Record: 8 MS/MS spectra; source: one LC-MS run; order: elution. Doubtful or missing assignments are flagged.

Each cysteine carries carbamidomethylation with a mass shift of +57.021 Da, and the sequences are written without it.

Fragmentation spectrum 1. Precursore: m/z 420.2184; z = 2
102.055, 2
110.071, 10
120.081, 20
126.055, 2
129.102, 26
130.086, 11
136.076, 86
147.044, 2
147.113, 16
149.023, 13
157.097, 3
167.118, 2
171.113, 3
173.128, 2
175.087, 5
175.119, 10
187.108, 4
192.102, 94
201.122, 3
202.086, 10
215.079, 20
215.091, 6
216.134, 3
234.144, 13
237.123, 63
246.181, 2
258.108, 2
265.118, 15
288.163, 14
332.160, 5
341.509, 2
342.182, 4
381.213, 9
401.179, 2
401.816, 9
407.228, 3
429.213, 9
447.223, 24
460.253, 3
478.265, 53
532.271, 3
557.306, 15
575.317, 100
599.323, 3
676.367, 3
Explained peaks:
y5: 575.317
imm Y: 136.076
a2: 237.123
y4: 478.265
y1-H2O: 129.102
imm F: 120.081
y1: 147.113
b2: 265.118
y5-H2O: 557.306
y5^2: 288.163
y2: 234.144
y1-NH3: 130.086
y3: 381.213
PPFS internal: 429.213
PFS internal: 332.160
PPF internal: 342.182
y4-H2O: 460.253
y2-H2O: 216.134
y6: 676.367
Possible identities: {"YTPPFSK": "95%"}

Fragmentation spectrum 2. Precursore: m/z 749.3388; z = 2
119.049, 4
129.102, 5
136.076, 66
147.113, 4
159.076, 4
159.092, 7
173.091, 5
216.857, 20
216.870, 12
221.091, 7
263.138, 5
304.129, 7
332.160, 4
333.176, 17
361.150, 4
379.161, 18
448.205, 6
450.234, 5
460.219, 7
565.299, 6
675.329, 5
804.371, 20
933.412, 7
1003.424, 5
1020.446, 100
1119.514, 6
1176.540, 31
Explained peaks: none made
Possible identities: unassigned

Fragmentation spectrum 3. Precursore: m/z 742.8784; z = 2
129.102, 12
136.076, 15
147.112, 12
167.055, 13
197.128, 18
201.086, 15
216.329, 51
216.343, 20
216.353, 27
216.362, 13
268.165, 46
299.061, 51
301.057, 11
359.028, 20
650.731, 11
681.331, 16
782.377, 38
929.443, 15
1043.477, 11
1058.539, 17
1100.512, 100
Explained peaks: none made
Possible identities: unassigned

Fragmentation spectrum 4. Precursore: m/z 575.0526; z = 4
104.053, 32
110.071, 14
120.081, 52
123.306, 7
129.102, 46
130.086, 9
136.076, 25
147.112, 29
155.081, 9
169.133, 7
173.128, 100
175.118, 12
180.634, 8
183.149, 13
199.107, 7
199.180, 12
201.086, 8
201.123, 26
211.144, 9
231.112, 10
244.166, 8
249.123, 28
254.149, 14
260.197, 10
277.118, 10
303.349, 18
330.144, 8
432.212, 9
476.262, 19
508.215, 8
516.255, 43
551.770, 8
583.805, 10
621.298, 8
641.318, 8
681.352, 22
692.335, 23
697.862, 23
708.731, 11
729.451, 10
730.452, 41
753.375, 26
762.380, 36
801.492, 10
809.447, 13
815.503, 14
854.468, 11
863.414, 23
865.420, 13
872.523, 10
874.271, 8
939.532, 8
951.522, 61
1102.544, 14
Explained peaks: none made
Possible identities: none found

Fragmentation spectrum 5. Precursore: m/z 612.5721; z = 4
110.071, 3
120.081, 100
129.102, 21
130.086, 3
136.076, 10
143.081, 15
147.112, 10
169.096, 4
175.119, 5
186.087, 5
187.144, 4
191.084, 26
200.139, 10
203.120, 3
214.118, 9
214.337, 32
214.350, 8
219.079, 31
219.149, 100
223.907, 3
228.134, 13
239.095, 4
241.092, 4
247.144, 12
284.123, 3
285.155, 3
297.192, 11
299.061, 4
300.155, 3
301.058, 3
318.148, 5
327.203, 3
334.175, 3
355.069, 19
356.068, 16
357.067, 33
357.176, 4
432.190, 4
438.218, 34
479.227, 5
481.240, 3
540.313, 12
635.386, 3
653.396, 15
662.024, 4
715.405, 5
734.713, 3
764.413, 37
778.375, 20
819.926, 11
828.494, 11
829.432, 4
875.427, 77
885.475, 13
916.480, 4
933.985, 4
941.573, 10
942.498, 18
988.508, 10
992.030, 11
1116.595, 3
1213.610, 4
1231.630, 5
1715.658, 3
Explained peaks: none made
Possible identities: no reliable match

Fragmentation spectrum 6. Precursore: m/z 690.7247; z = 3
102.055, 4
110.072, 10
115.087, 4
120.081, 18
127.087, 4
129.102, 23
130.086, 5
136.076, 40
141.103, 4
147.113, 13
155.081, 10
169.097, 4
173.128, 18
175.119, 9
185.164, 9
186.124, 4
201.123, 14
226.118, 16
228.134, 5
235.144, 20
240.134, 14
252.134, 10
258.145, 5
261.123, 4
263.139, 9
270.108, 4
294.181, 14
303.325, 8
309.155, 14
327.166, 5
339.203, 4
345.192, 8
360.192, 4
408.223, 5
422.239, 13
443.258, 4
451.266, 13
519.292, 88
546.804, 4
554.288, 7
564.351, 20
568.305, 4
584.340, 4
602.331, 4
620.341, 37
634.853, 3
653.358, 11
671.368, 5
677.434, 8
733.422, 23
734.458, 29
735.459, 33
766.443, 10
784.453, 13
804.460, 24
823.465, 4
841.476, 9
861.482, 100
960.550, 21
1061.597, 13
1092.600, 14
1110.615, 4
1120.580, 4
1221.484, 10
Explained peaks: none made
Possible identities: none found

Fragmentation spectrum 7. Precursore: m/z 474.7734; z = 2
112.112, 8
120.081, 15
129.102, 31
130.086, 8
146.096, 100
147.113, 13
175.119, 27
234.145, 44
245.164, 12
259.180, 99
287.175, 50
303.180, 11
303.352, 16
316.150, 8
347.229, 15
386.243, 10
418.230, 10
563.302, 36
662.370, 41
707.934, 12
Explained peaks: none made
Possible identities: no peptide assigned

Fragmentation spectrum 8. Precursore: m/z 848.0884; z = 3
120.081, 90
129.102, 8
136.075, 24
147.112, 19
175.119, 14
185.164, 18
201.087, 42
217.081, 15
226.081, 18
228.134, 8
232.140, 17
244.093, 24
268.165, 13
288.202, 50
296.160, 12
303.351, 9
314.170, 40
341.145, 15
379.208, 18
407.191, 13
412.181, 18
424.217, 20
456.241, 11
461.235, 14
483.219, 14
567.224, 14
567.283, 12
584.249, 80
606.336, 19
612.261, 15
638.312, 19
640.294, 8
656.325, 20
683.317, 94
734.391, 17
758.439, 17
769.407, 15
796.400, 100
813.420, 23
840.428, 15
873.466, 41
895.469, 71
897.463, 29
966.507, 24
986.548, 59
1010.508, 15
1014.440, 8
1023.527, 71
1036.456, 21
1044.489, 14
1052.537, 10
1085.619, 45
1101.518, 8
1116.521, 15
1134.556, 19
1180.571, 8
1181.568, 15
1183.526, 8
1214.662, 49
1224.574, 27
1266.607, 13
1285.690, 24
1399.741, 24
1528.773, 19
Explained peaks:
y6: 796.400
y5: 683.317
imm F: 120.081
y4: 584.249
y7: 895.469
y9: 1023.527
imm Y: 136.075
y8: 966.507
NE internal: 244.093
y3: 424.217
y10-NH3: 1134.556
y1: 147.112
NE-H2O internal: 226.081
b2: 217.081
y4-NH3: 567.224
y3-NH3: 407.191
y11: 1266.607
IVNE internal: 456.241
y1-H2O: 129.102
GAV internal: 228.134
Possible identities: {"ESIVNELTTAFADQGAVIVCNYK": "90%"}

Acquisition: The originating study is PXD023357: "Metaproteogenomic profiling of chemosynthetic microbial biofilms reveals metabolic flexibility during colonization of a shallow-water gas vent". The protein sample was treated with trypsin for digestion.